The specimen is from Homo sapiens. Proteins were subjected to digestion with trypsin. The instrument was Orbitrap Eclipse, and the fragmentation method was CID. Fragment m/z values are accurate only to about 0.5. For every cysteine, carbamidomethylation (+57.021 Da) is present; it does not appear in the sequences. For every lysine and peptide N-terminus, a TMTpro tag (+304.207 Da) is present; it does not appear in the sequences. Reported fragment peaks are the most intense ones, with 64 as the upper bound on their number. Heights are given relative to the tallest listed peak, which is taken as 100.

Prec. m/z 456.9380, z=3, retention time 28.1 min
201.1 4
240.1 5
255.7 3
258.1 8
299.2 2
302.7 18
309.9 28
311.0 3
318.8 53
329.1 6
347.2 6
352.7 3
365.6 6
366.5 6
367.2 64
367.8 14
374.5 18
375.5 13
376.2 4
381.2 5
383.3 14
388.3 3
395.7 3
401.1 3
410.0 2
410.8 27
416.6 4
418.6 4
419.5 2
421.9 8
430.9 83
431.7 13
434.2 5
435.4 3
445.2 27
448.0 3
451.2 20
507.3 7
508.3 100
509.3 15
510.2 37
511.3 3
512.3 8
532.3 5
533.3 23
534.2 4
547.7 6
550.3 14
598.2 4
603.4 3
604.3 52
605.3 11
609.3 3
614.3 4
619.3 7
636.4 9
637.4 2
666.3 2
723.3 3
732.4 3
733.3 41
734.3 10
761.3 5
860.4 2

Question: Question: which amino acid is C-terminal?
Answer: The residue is lysine (K).

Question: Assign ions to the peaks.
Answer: {"y2+ +GK": 508.3, "y3+ +Q": 636.4, "y3++": 318.8, "y4++ +E": 383.3, "b2+ +EV": 533.3, "b3+ +A": 604.3, "b3++": 302.7, "b4+ +E": 733.3, "b4++": 367.2, "y3-NH3+": 619.3, "y2+ isotope": 509.3, "b2+ isotope": 534.2, "b3+ isotope": 605.3, "y3+ isotope": 637.4, "b4+ isotope": 734.3}

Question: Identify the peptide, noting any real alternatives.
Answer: EVAEQGK (prob. 0.99)